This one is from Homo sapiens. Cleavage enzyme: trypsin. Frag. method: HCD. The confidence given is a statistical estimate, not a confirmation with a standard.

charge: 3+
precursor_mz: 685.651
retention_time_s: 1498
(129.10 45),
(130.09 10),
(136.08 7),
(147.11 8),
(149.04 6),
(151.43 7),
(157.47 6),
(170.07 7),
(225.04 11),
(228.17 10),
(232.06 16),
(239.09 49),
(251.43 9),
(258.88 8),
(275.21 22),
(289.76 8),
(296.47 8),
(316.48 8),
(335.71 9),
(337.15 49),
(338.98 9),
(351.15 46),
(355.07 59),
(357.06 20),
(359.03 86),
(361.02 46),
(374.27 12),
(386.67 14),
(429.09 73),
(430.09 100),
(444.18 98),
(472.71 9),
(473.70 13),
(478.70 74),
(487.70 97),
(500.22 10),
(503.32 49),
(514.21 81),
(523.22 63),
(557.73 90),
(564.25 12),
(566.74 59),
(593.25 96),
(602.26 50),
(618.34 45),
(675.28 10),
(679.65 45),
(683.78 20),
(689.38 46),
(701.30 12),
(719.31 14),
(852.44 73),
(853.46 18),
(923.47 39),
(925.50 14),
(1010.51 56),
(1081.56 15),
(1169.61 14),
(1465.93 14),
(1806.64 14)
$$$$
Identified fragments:
y1-H2O	129.10
y1-NH3	130.09
Imm-Y	136.08
y1	147.11
int VK	228.17
y2	275.21
b5(2+)	351.15
y3	374.27
b6(2+)	386.67
b7(2+)	444.18
b8-H2O(2+)	478.70
b8(2+)	487.70
y4	503.32
b9-H2O(2+)	514.21
b9(2+)	523.22
b10-H2O(2+)	557.73
b4	564.25
b10(2+)	566.74
b11-H2O(2+)	593.25
b11(2+)	602.26
y5	618.34
b12-NH3(2+)	675.28
precursor-H2O(3+)	679.65
b12(2+)	683.78
y6	689.38
b5	701.30
b13(2+)	719.31
y7	852.44
y8	923.47
y9	1010.51
y10	1081.56
Match: YREDHADSASAYADEVKK
P(correct): 0.99
Theoretical neutral mass: 2053.9341 Da; Protein: Ethanolamine-phosphate phospho-lyase (ETNPPL, Q8TBG4); Species: Homo sapiens; Observed mass: 2053.931 Da; Order not fixed by the main ion series: Y1-D4